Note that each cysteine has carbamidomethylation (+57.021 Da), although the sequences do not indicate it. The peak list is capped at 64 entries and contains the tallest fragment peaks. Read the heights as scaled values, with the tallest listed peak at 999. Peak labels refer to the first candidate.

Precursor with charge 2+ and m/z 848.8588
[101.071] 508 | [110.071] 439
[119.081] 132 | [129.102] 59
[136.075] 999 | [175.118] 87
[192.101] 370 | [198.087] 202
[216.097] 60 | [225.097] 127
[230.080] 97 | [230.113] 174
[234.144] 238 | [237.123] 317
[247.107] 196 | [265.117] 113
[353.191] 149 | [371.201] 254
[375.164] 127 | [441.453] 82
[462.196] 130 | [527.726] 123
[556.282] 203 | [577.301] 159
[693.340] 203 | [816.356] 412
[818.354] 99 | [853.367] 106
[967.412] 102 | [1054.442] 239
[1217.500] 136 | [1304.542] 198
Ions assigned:
234.14: y2 +SK
371.20: y3 +H
556.28: y5 +GQ
693.34: y6 +H
853.37: y7 +C
967.41: y8 +N
1054.44: y9 +S
527.73: y9^2+
1217.50: y10 +Y
1304.54: y11 +S
265.12: b2 +YT
129.10: y1-H2O
353.19: y3-H2O
247.11: b2-H2O
375.16: b3-H2O
462.20: b4-H2O
237.12: a2
198.09: int. QS-H2O
216.10: int. QS
225.10: int. HS
230.11: int. TQ
101.07: imm(Q)
110.07: imm(H)
136.08: imm(Y)
Leading candidate: YTQSYSNCHGQHSK
Conf.: 0.99
Next best: none in contention
Precursor error: -1.7 ppm
Bond coverage: 10 of 13
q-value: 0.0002
Residues whose order the peaks leave open: Y1-T2, G10-Q11, S13-K14

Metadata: Derived from Rattus norvegicus. Sample details: method: nanoLC-MS/MS, data-dependent acquisition, label-free. Peptides were produced with trypsin as the protease.